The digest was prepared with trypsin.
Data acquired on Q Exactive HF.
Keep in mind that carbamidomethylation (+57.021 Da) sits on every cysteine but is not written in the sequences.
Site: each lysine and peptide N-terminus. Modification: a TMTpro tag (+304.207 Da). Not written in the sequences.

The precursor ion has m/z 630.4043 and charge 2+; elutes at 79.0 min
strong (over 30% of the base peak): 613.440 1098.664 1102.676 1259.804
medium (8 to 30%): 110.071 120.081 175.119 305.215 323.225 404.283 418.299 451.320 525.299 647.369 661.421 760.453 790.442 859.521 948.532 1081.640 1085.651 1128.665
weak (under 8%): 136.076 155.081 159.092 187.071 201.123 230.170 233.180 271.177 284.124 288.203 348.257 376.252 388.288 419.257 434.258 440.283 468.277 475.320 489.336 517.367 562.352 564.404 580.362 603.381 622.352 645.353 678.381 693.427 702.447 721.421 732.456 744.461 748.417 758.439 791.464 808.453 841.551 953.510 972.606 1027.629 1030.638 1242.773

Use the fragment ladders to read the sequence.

With m/z 630.4043 and charge 2+, the precursor has a neutral mass of 1258.794 Da.

For the y series, read from the C-terminus and start from water plus a proton (19.018):
y1 175.119: +156.101 = R
y2 288.203: +113.084 = L/I
y 613.440: +325.237 = unidentified residues
y 841.551: +228.111 = a gap that fits D + L/I, or E + V, or M + P (order open)
Remainder from the last y ion to MH+: 418.25 = N with the terminal +304.21

b series (read from the N-terminus; start 1.007, a proton):
b1 419.257: +418.250 = N with the terminal +304.21
b3 647.369: +228.112 = a gap that fits D + L/I, or E + V, or M + P (order open)
b4 760.453: +113.084 = L/I
b5 859.521: +99.068 = V
b6 972.606: +113.085 = L/I
Subtract the last b ion from the whole peptide (MH+, less water): 269.18 = a gap that fits L/I + R (order open)

Together the steps give N<gap 228.112>LVLLR, with each open stretch written as its mass. I and L are not distinguished.

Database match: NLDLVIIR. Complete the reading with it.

LD accounts for the 228.112 gap (calc. 228.111).
Whole peptide: calculated 1258.793 Da, measured 1258.794.

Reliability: secure, 99%
Peak labels:
  1259.804 precursor
  613.440 y5
  175.119 y1
  859.521 b5
  760.453 b4
  647.369 b3
  305.215 tag ion
  972.606 b6
  732.456 a4
  419.257 b1
  271.177 y2-NH3
  288.203 y2
  841.551 y7